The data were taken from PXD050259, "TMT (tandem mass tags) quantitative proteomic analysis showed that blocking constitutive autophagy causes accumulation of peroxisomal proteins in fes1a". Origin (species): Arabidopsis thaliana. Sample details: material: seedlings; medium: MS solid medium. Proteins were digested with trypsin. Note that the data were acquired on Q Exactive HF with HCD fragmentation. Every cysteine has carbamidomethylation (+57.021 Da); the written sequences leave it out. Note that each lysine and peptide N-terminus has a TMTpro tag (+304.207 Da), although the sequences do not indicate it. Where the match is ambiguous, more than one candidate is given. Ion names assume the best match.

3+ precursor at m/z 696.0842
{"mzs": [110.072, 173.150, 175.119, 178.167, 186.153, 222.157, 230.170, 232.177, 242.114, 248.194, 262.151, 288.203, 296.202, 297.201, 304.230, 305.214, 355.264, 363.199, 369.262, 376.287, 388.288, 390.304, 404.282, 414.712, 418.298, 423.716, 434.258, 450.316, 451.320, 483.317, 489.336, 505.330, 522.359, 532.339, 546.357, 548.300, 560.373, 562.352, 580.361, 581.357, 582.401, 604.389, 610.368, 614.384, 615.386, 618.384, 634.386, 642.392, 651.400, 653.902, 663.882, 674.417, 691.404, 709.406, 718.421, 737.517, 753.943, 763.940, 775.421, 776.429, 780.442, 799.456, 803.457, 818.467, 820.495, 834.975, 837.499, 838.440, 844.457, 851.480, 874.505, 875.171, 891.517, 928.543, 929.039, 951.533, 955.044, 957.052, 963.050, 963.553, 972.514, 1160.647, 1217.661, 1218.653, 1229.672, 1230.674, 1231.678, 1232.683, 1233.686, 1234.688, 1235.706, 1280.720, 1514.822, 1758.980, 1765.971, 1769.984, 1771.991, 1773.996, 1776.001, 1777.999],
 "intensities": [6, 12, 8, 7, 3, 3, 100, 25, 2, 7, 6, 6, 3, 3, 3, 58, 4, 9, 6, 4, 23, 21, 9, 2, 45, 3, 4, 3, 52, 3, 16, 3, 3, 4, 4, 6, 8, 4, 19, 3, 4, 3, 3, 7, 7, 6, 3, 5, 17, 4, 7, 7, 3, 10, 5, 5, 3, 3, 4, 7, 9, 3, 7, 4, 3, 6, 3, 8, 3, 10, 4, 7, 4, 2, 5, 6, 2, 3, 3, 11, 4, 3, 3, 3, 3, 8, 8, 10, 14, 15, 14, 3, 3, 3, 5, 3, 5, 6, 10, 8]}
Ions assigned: 451.32 y1 +K; 580.36 y2 +E; 651.40 y3 +A; 780.44 y4 +E; 851.48 y5 +A; 642.39 y6^2+ +K; 763.94 y8^2+ +NE; 799.46 y9^2+ +A; 834.98 y10^2+ +A; 418.30 b1 +L; 489.34 b2 +A; 560.37 b3 +A; 674.42 b4 +N; 803.46 b5 +E; 618.38 b6^2+ +K; 653.90 b7^2+ +A; 718.42 b8^2+ +E; 753.94 b9^2+ +A; 818.47 b10^2+ +E; 562.35 y2-H2O; 390.30 a1; 305.21 cleaved tag
Best match: LAANEKAEAEK
Reliability: 99%
Close rivals: none found
PTMs: only the fixed ones; Elemental formula: C73[13C]21H159N17[15N]6O28; Calculated monoisotopic mass: 2085.2252 Da; Bond coverage: 10 of 10; Order not shown by the fragments: none